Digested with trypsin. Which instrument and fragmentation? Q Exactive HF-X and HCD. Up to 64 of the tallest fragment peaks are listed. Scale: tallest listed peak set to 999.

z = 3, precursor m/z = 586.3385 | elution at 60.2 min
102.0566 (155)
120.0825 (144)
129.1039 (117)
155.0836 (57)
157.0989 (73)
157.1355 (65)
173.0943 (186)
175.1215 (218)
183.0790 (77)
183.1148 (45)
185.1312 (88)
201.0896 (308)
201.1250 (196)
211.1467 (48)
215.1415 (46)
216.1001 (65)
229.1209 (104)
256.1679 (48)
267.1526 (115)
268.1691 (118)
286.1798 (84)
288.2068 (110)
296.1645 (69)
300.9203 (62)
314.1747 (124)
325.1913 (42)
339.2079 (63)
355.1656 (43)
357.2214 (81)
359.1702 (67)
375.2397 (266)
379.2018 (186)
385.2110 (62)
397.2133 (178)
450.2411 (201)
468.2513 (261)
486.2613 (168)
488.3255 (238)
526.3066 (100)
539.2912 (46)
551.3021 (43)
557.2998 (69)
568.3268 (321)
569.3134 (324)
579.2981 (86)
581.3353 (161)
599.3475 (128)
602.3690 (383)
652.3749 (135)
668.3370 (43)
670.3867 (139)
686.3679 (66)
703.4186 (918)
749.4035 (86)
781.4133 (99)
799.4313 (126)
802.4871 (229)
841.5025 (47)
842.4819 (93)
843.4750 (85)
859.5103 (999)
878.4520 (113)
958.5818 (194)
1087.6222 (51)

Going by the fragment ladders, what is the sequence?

From precursor m/z 586.3385 and charge 3+, the neutral mass comes to 1755.994 Da.

y series, read from the C-terminus, starting from water plus a proton (19.018):
y1 175.1215: +156.1037 = R
y2 288.2068: +113.0853 = L/I
y3 375.2397: +87.0329 = S
y4 488.3255: +113.0858 = L/I
y5 602.3690: +114.0435 = N
y6 703.4186: +101.0496 = T
y7 802.4871: +99.0685 = V
y8 859.5103: +57.0232 = G
y9 958.5818: +99.0715 = V
y10 1087.6222: +129.0404 = E
The last y ion falls 669.38 short of MH+, which corresponds to a gap, not read here

b-ion ladder, read starting at the N-terminus, from a single proton (1.007):
b2 201.0896: +200.0823 = a gap (could be A + E, in either order)
b3 314.1747: +113.0851 = L/I
b5 486.2613: +172.0866 = a gap (could be A + T, in either order)
b6 599.3475: +113.0862 = L/I
b7 670.3867: +71.0392 = A
b8 799.4313: +129.0446 = E

Combined: (200.0823 Da)L(172.0866 Da)LAEVGVTNLSLR. These steps give only the mass of each gap. Read L as L or I.

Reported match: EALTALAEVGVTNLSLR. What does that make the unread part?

200.0823 = EA (calculated 200.080)
172.0866 = TA (calculated 172.085)
Peptide mass: 1755.973 Da (calculated).

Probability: 0.99
Ion assignments: 859.51 y8, 703.42 y6, 602.37 y5, 201.09 b2, 375.24 y3, 468.25 b5-H2O, 488.33 y4, 802.49 y7, 175.12 y1, 201.13 internal-VT, 958.58 y9, 173.09 a2, 397.21 b4-H2O, 486.26 b5, 581.34 b6-H2O, 102.06 a1, 670.39 b7, 652.37 b7-H2O, 599.35 b6, 799.43 b8, 314.17 b3, 129.10 internal-VG-CO, 288.21 y2, 229.12 internal-EV, 781.41 b8-H2O, 842.48 y8-NH3, 185.13 internal-AL, 286.18 a3, 183.08 b2-H2O, 157.10 internal-VG, 296.16 b3-H2O, 216.10 internal-TN, 157.14 internal-AL-CO, 385.21 internal-ALAE, 1087.62 y10, 256.17 internal-ALA, 841.50 y8-H2O, 215.14 internal-LT, 183.11 internal-VT-H2O